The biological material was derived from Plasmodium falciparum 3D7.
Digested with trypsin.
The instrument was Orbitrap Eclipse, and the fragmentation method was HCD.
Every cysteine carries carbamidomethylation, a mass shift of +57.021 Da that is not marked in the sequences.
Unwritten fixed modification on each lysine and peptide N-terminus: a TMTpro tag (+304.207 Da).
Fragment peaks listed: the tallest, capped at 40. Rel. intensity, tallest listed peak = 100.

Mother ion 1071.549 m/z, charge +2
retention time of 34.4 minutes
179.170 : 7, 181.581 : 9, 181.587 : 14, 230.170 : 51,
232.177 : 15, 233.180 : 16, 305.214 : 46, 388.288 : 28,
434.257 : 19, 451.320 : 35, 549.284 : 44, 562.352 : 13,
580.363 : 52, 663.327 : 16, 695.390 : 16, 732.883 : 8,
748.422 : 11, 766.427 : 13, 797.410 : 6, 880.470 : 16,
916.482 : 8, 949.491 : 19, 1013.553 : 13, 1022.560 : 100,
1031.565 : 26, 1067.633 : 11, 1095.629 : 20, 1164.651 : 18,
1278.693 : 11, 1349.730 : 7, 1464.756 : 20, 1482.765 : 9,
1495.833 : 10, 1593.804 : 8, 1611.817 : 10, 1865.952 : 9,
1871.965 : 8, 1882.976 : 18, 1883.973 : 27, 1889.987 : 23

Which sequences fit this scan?
EDNKS[Phospho]NADEK
Estimated probability: 99%

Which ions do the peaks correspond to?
{"whole tag": 305.214, "b_1+": 434.257, "y_1+": 451.320, "b_2+": 549.284, "y_2-H2O+": 562.352, "y_2+": 580.363, "b_3+": 663.327, "y_3+": 695.390, "b_8-H3PO4++": 732.883, "y_4-H2O+": 748.422, "y_4+": 766.427, "y_8++": 797.410, "y_5+": 880.470, "y_6-H3PO4+": 949.491, "parent-H3PO4++": 1022.560, "a_4+": 1067.633, "b_4+": 1095.629, "b_5-H3PO4+": 1164.651, "b_6-H3PO4+": 1278.693, "b_7-H3PO4+": 1349.730, "b_8-H3PO4+": 1464.756, "y_8-H3PO4+": 1495.833, "y_8+": 1593.804}

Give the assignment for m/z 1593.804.
The ion at m/z 1593.804 is y_8+, corresponding to the last 8 residues (NKSNADEK), charge 1+.

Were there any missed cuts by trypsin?
No cut occurred after K4, so the count is 1.

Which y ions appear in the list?
y1, y2, y3, y4, y5 and y8.